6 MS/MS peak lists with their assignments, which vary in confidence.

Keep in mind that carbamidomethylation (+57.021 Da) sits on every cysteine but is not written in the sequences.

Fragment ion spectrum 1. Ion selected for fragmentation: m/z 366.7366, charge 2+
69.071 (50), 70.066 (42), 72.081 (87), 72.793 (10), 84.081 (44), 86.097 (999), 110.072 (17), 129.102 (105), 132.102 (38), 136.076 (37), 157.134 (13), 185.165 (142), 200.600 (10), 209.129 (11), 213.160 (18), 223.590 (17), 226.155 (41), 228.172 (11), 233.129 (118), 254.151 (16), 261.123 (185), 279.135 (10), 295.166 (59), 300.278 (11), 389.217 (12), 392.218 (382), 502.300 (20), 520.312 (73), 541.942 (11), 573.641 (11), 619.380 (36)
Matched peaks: none made
ID: no confident match

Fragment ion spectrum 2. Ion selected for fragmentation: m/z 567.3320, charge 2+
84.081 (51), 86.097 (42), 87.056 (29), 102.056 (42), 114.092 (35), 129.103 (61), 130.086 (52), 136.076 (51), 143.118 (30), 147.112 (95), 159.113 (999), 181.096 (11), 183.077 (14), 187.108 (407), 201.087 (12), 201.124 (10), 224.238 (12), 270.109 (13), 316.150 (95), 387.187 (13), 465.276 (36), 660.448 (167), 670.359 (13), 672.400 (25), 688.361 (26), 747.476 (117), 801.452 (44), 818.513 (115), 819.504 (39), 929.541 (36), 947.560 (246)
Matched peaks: none made
ID: no peptide assigned

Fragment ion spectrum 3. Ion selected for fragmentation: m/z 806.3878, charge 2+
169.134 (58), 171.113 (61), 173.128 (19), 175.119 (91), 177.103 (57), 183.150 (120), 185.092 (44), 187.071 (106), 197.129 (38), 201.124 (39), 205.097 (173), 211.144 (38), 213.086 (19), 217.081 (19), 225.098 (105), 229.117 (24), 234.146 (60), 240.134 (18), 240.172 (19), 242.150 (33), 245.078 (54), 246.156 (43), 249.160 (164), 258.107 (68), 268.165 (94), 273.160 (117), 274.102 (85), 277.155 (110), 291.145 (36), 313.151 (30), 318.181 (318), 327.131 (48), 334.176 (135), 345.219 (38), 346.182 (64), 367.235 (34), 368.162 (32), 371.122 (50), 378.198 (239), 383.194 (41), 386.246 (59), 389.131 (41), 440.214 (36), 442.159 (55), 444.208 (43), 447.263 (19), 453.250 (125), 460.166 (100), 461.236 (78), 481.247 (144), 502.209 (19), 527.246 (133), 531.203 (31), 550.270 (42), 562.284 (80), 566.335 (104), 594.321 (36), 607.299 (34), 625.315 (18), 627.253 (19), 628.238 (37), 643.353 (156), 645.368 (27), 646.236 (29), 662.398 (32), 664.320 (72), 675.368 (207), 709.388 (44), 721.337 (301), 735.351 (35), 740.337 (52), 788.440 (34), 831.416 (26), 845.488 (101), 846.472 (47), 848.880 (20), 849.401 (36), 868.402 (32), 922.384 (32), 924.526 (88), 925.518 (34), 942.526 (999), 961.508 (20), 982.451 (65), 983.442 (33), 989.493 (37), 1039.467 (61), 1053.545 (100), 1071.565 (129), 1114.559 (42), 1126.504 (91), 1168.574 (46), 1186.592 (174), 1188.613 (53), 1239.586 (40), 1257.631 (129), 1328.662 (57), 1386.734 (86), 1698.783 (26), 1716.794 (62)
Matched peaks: none made
ID: unassigned

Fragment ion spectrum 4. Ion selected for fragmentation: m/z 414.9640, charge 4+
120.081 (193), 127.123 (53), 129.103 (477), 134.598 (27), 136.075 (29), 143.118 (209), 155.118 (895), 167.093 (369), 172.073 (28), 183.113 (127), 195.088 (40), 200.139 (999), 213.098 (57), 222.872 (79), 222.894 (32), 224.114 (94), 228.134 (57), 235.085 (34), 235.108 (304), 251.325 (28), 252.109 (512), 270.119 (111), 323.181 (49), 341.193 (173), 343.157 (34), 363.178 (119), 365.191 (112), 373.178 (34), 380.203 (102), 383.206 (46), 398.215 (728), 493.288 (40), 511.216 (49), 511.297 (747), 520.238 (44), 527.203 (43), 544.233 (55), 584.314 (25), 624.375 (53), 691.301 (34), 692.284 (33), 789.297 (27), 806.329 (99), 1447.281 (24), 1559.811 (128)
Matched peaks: none made
ID: no confident match

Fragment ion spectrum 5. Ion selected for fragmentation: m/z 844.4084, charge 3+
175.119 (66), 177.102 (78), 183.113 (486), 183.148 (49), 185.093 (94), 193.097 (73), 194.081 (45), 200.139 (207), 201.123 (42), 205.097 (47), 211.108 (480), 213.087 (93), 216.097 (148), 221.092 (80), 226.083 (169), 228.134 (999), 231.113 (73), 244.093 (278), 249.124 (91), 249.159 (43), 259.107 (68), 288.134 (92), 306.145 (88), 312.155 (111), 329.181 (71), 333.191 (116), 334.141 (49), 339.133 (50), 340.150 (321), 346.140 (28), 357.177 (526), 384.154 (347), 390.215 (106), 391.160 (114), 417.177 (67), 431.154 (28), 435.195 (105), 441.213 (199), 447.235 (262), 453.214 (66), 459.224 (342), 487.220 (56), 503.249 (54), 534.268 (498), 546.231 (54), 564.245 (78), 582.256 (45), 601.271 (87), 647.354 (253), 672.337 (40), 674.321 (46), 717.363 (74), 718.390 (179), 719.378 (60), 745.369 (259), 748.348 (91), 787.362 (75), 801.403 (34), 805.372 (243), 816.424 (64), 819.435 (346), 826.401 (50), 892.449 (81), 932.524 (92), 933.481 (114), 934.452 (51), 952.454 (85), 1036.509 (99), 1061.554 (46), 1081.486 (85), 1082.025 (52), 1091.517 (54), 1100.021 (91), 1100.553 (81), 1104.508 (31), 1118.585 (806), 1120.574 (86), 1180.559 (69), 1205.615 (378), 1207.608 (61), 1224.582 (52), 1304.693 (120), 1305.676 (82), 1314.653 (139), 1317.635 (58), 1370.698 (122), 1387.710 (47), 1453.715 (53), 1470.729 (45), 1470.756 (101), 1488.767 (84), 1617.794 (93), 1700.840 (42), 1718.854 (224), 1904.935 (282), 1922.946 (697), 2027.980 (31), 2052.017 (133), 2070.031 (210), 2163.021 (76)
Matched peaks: none made
ID: unidentified

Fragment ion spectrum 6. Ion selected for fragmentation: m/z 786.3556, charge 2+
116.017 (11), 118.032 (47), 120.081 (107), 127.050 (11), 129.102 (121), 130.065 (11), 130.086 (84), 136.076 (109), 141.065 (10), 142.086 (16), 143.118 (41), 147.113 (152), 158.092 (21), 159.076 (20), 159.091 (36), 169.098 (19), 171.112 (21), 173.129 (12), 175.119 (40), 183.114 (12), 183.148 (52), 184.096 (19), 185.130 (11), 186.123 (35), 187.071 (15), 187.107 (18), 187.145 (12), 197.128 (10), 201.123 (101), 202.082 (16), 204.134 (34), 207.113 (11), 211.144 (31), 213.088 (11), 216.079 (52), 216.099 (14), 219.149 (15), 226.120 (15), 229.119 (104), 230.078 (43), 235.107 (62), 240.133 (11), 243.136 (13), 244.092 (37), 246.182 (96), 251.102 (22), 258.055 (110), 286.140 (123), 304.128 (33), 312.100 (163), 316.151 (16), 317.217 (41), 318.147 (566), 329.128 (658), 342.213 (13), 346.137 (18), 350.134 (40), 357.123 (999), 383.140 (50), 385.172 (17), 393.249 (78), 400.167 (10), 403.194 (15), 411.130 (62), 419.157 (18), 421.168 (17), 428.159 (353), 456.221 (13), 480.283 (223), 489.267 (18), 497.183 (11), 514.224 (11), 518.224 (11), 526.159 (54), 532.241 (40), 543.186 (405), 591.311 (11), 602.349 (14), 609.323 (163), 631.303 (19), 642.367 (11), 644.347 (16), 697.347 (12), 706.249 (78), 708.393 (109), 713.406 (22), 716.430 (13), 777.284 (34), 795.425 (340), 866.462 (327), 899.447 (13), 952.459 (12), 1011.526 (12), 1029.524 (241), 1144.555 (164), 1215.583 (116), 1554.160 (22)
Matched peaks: none made
ID: no peptide assigned

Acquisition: The material is from Verticillium dahliae JR2. Cleavage enzyme: trypsin. The data come from Q Exactive HF. Processing: isotope clusters collapsed and converted to charge 1; other peaks left as measured.